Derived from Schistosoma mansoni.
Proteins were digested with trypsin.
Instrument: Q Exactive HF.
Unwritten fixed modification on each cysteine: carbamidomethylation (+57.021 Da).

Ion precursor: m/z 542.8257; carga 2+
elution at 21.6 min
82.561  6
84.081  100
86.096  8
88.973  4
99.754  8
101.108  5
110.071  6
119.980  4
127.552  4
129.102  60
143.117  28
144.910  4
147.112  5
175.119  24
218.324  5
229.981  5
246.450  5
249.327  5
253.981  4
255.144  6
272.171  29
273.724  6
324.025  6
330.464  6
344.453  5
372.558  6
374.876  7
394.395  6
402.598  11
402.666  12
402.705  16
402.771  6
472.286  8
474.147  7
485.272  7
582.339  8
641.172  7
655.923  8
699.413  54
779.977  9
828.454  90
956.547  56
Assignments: y1 175.119; y2 272.171; y4 472.286; y6 699.413; y7 828.454; y8 956.547; y2-NH3 255.144; a1 101.108; internal KENL 485.272; imm. K-NH3 84.081; imm. L/I 86.096
Match: KKENLTVPR
How sure: firm, 99%
Modifications: none
Share of listed intensity explained: 58%
Neutral mass: 1083.637 Da
Residues the ladder does not order: N4-L5, T6-V7